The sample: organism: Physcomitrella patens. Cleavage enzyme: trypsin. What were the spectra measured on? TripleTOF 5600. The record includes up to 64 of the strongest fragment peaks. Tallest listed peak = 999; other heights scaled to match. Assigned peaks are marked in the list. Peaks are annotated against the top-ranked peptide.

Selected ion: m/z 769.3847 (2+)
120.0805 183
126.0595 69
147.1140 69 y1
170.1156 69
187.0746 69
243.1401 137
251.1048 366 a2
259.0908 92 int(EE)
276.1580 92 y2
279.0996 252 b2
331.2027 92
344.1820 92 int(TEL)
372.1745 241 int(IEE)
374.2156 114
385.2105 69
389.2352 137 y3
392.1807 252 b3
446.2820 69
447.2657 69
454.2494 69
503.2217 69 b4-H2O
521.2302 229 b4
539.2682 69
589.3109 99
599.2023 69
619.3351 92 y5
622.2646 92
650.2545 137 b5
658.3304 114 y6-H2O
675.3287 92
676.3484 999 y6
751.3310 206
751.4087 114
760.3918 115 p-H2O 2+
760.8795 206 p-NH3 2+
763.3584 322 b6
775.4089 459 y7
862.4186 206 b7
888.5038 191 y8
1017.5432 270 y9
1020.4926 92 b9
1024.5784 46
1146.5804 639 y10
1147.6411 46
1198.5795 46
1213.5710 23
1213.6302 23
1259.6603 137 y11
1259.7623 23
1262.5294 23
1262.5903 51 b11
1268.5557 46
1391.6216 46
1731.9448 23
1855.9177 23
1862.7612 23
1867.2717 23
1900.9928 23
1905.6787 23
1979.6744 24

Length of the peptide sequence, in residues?
Residues: 13.

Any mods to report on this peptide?
The answer is no.

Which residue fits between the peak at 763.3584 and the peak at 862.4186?
The gap comes to 99.0602. The residue that fits is valine (V), residue mass 99.0684.

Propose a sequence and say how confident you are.
DYIEELVGTELEK
Est. probability: 99%
Lower-ranked matches: none found

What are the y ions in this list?
y1, y2, y3, y5, y6, y7, y8, y9, y10 and y11.

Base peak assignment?
The signal at m/z 676.3484 corresponds to y6, namely the last 6 residues (GTELEK), charge 1+.

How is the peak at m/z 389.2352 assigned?
The peak at m/z 389.2352 is assigned to y3, which represents the last 3 residues (LEK), charge 1+.

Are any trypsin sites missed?
None were missed.